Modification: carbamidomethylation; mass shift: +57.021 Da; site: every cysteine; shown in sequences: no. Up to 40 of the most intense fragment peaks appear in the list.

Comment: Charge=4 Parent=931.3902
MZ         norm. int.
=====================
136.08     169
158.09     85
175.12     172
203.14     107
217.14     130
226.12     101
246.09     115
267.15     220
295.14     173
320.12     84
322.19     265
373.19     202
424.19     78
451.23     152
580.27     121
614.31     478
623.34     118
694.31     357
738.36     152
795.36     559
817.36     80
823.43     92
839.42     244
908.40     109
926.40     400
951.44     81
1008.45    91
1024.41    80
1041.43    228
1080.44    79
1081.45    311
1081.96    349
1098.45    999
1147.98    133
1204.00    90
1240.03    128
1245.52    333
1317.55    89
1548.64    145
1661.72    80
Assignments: imm(Y) 136.08, y1-NH3 158.09, y1 175.12, a2 217.14, y3 2+ 226.12, MN internal 246.09, FGD internal 320.12, y2 322.19, b3 373.19, y3 451.23, y4 580.27, b5 623.34, y5 694.31, b6 738.36, y6 795.36, y7-H2O 908.40, y7 926.40, y8-NH3 1024.41, y8 1041.43, y9-H2O 1080.44, b19 2+ 1081.45, y9 1098.45, b21 2+ 1204.00, y10 1245.52
Shortlist:
1. MIQLHN[+0.9840]GEYSNGQHGFSMEMNAFGDMTNEEFR [0.75]
2. MIQLHNGEYSN[+0.9840]GQHGFSMEMNAFGDMTNEEFR [0.10]
Species: Mus musculus | Observed mass: 3721.532 Da

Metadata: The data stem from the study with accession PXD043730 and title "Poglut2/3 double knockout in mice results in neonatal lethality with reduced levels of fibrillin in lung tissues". In terms of species, the sample is from Mus musculus. The digestion used trypsin. Mass spectrometer: Q Exactive. Fragmentation method: HCD.